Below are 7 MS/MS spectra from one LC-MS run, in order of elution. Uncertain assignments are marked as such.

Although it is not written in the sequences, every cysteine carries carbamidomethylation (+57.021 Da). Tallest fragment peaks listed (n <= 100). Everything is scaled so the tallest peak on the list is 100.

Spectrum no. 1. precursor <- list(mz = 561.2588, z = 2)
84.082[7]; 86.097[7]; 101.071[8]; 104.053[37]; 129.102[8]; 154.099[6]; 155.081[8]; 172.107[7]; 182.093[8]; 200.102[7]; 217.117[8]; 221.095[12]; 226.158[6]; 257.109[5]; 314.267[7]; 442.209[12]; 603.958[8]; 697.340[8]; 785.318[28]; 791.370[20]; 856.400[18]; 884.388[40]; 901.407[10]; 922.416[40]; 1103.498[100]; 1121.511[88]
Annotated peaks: {"a1": 101.071, "immonium M": 104.053, "a2": 172.107, "b2-H2O": 182.093, "b2": 200.102, "y2": 221.095, "b8-H2O²⁺": 442.209, "b7-NH3": 785.318, "y7": 791.370, "b8-NH3": 884.388, "y8": 922.416, "p": 1121.511}
Plausible peptides:
#1 QAMEDRAVMA: 90%
Mass error: +2.3 ppm

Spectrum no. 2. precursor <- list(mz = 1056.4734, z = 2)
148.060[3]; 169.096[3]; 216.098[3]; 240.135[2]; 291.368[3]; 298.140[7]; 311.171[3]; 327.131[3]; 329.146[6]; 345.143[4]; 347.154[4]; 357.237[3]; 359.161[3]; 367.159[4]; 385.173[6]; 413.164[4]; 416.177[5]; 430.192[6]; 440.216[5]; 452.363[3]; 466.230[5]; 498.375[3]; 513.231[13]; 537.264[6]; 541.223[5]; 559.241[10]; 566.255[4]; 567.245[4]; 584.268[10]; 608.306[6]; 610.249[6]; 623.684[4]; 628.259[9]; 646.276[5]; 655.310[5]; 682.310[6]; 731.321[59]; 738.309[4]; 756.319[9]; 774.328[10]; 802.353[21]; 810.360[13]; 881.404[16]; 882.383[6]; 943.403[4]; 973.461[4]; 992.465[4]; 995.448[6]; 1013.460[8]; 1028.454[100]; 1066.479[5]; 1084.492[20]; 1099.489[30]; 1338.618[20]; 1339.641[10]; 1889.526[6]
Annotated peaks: {"y1": 148.060, "internal PA": 169.096, "internal QS": 216.098, "internal PAA": 240.135, "internal APE": 298.140, "internal PAAA": 311.171, "internal EQS-H2O": 327.131, "y3-H2O": 329.146, "internal EQS": 345.143, "y3": 347.154, "internal PASE": 385.173, "b4-H2O": 413.164, "internal ASEQ": 416.177, "internal ATEQ": 430.192, "internal PEAPA": 466.230, "internal PASEQ": 513.231, "internal PAAAPE": 537.264, "b5-H2O": 541.223, "b5": 559.241, "internal PASEQA": 584.268, "b6-H2O": 628.259, "b6": 646.276, "y7": 731.321, "b7-H2O": 756.319, "b7": 774.328, "y8": 802.353, "b10-H2O": 995.448, "b10": 1013.460, "y10": 1028.454, "b11-H2O": 1066.479, "b11": 1084.492, "y11": 1099.489, "y14": 1338.618}
Plausible peptides:
#1 EATEQSQPAAAPEAPASEQAE: 90%
Mass error: +1.5 ppm

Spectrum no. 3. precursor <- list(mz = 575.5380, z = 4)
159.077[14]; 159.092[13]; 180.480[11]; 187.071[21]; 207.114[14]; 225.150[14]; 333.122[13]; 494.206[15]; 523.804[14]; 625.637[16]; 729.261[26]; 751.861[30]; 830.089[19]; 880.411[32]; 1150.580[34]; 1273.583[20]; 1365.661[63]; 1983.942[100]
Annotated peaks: {"immonium W": 159.092, "y12²⁺": 751.861, "y14²⁺": 880.411, "y11": 1365.661, "y16-NH3": 1983.942}
Plausible peptides:
#1 QAVQIEQHYGRPMDIEWAK: 60%

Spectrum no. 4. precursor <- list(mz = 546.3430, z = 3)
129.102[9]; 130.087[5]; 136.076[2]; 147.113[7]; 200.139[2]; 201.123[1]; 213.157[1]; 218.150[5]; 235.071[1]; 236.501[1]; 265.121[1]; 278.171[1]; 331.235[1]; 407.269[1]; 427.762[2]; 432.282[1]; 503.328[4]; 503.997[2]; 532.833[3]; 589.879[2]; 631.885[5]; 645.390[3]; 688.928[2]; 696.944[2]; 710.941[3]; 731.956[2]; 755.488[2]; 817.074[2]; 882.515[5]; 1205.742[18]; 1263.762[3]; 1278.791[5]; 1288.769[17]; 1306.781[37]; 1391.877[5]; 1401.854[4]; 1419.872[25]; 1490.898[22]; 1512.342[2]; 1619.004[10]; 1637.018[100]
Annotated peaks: {"y1-H2O": 129.102, "y1-NH3": 130.087, "y1": 147.113, "y2-H2O": 200.139, "y2-NH3": 201.123, "y2": 218.150, "b4²⁺": 278.171, "y3": 331.235, "y4": 432.282, "y13³⁺": 503.328, "y10-H2O²⁺": 532.833, "b11-NH3²⁺": 645.390, "b7": 882.515, "b10": 1205.742, "a11": 1278.791, "b11-H2O": 1288.769, "b11": 1306.781, "a12": 1391.877, "b12-H2O": 1401.854, "b12": 1419.872, "b13": 1490.898, "p": 1637.018}
Plausible peptides:
#1 ELRRVVEPLITLAK: 90%
Mass error: +2.2 ppm

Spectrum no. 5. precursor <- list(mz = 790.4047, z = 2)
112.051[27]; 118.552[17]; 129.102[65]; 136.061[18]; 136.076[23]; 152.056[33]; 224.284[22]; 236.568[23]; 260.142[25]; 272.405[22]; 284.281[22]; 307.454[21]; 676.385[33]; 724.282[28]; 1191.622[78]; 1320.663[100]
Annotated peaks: {"b2": 260.142, "y11": 1191.622, "y12": 1320.663}
Plausible peptides:
#1 MKETDIADVLTSTR: 60%

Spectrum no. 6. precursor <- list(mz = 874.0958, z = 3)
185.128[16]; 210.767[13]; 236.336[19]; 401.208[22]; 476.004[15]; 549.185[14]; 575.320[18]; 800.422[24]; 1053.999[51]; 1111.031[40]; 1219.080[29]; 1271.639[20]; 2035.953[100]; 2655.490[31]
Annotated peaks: {"b2": 185.128, "b4": 401.208, "y19²⁺": 1053.999, "y11": 1271.639, "y18": 2035.953}
Plausible peptides:
#1 AITDIAGSSAWFERGFVTYSNEAK: 60%

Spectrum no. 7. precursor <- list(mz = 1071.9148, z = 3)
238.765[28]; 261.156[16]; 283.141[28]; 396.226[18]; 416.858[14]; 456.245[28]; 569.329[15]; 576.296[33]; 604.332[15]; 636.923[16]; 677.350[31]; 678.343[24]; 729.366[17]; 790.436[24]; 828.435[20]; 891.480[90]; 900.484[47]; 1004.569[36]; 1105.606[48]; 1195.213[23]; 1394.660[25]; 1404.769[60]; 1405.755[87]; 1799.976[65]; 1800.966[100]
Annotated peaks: {"y2": 261.156, "internal PAN": 283.141, "internal PANI": 396.226, "b5": 456.245, "b6": 569.329, "y5": 576.296, "y6": 677.350, "y7": 790.436, "y8": 891.480, "y17²⁺": 900.484, "y9": 1004.569, "y10": 1105.606, "y13": 1404.769, "y17": 1799.976, "y17+i": 1800.966}
Plausible peptides:
#1 LDVAGITGPVAAYSVPANIGELTLTLTSEVNK: 90%
Mass error: +1.4 ppm

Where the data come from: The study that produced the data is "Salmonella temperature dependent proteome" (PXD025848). The sample was taken from Salmonella enterica subsp. enterica serovar Typhimurium str. 14028S. Conditions of this sample: strain: 14028s (NCTC 12023); genotype: wild type; material: whole cell lysate; treatment: growth temperature 20 °C; medium: LB medium. Proteolysis: trypsin. Acquisition instrument: Q Exactive.